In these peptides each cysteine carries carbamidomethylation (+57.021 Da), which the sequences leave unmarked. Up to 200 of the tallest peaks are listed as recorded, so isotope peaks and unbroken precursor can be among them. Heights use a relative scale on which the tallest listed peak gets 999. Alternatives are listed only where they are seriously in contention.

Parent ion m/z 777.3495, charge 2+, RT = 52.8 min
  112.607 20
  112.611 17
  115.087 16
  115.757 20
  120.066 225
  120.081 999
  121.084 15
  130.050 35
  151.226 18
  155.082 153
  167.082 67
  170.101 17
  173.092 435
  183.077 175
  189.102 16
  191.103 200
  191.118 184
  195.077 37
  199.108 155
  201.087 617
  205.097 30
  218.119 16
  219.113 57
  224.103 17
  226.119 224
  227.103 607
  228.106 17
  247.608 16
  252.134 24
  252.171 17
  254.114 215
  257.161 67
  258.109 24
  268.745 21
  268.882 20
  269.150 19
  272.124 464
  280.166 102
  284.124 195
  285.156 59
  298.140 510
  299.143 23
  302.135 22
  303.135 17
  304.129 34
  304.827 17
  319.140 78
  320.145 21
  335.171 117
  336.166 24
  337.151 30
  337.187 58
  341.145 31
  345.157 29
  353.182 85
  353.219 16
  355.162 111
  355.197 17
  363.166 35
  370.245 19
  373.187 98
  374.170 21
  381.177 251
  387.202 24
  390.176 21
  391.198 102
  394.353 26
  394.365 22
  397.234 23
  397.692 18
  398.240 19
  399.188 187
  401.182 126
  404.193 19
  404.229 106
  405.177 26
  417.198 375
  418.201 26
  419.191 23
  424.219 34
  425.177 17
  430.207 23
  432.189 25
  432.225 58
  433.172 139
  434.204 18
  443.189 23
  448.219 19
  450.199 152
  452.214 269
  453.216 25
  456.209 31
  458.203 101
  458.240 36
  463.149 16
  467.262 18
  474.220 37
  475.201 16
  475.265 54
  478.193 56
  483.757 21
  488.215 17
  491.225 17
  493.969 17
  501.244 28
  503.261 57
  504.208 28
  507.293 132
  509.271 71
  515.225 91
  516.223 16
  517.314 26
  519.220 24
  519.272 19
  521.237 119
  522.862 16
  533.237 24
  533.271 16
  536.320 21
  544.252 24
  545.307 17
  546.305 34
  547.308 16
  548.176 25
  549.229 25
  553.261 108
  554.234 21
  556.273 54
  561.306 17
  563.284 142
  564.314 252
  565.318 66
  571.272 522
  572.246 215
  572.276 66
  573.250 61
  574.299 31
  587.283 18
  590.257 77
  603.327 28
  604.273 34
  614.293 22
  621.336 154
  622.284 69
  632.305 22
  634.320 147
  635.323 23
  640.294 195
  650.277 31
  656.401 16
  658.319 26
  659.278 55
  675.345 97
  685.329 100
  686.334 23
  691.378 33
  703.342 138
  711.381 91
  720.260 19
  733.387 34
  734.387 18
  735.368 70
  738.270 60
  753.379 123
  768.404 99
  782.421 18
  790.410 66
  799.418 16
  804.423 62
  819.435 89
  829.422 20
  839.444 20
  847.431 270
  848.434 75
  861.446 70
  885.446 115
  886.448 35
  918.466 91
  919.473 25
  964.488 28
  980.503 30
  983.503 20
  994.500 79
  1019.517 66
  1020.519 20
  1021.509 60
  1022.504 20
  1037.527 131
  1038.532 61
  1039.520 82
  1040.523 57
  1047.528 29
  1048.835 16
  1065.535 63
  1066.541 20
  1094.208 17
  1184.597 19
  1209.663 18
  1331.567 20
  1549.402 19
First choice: EAAFGGGLLS(+79.97)PGPEAT 0.99
Elemental formula: C65H101N16O26P
Calculated mass: 1552.6811 Da
Error: +2.2 ppm
Matched intensity: 61%
Bond coverage: 12 of 15
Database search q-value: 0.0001
Protein: Transcription factor RelB (RELB, Q01201)
Organism: Homo sapiens
Order taken from the database: E1-A2, P13-E14
Peak identities:
* 120.07 = y1
* 120.08 = immonium F
* 121.08 = immonium F isotope
* 155.08 = internal-PG
* 173.09 = a2
* 183.08 = b2-H2O
* 191.10 = y2
* 191.12 = internal-AF-CO
* 199.11 = internal-PE-CO
* 201.09 = b2
* 205.10 = internal-FG
* 219.11 = internal-AF
* 227.10 = internal-PE
* 228.11 = internal-PE isotope
* 252.13 = internal-PGP
* 254.11 = b3-H2O
* 272.12 = b3
* 284.12 = internal-GPE
* 285.16 = internal-GGGL
* 298.14 = internal-PEA
* 299.14 = internal-PEA isotope
* 302.14 = y3-H2O
* 319.14 = internal-FGGG
* 320.15 = internal-FGGG isotope
* 355.16 = internal-GPEA
* 381.18 = internal-PGPE
* 391.20 = a4
* 399.19 = y4-H2O
* 401.18 = b4-H2O
* 417.20 = y4
* 418.20 = y4 isotope
* 419.19 = b4
* 452.21 = internal-PGPEA
* 453.22 = internal-PGPEA isotope
* 456.21 = y5-H2O
* 458.20 = b5-H2O
* 474.22 = y5
* 491.23 = internal-LLS(+79.97)P
* 515.23 = b6-H2O
* 516.22 = b6-H2O isotope
* 533.24 = b6
* 553.26 = y6-H2O
* 571.27 = y6
* 572.25 = b7-H2O
* 572.28 = y6 isotope
* 573.25 = b7-H2O isotope
* 590.26 = b7
* 640.29 = y7-H3PO4
* 675.35 = a8
* 685.33 = b8-H2O
* 686.33 = b8-H2O isotope
* 703.34 = b8
* 720.26 = y7-H2O
* 738.27 = y7
* 753.38 = y8-H3PO4
* 885.45 = b10-H3PO4
* 886.45 = b10-H3PO4 isotope
* 980.50 = y11-H3PO4
* 1037.53 = y12-H3PO4
* 1038.53 = y12-H3PO4 isotope
* 1039.52 = b12-H3PO4
* 1040.52 = b12-H3PO4 isotope
* 1184.60 = y13-H3PO4

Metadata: Material from Homo sapiens was analysed. Recorded for this sample: strain: U2OS expressing HA-RelA; material: HA-RelA immunoprecipitate from cell lysate; genotype: stable HA-RelA expression; extract: TiO2 phosphopeptide enrichment; medium: DMEM with 10% fetal bovine serum. Proteolytic enzyme: trypsin. Fragmentation was carried out by CID, with Q Exactive HF as the instrument.